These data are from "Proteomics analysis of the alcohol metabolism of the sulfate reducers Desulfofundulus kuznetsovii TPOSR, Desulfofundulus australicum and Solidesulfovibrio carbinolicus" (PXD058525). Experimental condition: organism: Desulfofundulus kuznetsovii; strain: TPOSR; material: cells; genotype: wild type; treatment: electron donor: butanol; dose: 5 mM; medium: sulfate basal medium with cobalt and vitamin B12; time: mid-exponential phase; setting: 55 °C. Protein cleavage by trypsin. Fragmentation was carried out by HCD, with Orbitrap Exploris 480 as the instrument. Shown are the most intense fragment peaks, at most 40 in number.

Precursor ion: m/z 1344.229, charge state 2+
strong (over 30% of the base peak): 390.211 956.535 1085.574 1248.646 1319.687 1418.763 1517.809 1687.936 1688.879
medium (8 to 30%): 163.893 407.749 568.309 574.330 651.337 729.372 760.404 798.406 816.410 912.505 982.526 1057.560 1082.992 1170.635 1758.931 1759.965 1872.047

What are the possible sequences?
SLAGLSSAELAGLVVAYEPVWAIGTGR, 99%

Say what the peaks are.
y4+ at 390.211; y6+ at 574.330; y7+ at 760.404; b9-H2O+ at 798.406; b9+ at 816.410; y9+ at 956.535; b11-H2O+ at 982.526; b12+ at 1057.560; y10+ at 1085.574; b13+ at 1170.635; y11+ at 1248.646; y12+ at 1319.687; y13+ at 1418.763; y14+ at 1517.809; y16+ at 1687.936; y17+ at 1758.931; y18+ at 1872.047